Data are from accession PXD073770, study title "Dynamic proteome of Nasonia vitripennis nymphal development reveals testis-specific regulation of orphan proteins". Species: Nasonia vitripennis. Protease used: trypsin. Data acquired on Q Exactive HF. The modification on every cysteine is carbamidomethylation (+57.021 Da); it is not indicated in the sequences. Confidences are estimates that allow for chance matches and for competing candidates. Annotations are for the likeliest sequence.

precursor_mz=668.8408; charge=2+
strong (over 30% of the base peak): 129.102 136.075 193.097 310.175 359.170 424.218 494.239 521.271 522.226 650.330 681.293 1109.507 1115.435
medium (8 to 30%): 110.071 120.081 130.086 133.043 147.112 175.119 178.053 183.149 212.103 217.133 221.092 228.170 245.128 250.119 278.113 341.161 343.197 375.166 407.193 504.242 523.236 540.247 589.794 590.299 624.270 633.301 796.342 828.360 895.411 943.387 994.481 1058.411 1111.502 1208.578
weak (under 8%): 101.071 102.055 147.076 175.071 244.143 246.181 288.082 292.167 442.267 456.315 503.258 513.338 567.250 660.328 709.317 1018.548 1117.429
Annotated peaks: y10 at 1109.507 | y7 at 796.342 | y8 at 895.411 | y1 at 175.119 | y11 at 1208.578 | imm. C(cam) at 133.043 | y9 at 994.481 | b2 at 228.170 | b3 at 343.197 | b4 at 442.267 | y6 at 709.317 | prec-NH3^2+ at 660.328 | y2-H2O at 244.143
Proposed sequence: KVDVVSCVMGSR [99%]
PTMs: only the fixed ones; Theoretical neutral mass: 1335.6639 Da; Mass error: +2.4 ppm; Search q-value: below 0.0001; Protein: Gamma-interferon inducible lysosomal thiol reductase (100117923, A0A7M7LLQ4); Position in protein: 117-128; Order taken from the database: C7-S11
Probable second peptide in the scan: GYGDDFGGYNDR/2 at m/z 668.26, with b2 at 221.092 | b3 at 278.113 | y4 at 567.250 | y5 at 624.270 | y6 at 681.293 | y7 at 828.360 | y8 at 943.387 | y9 at 1058.411 | y10 at 1115.435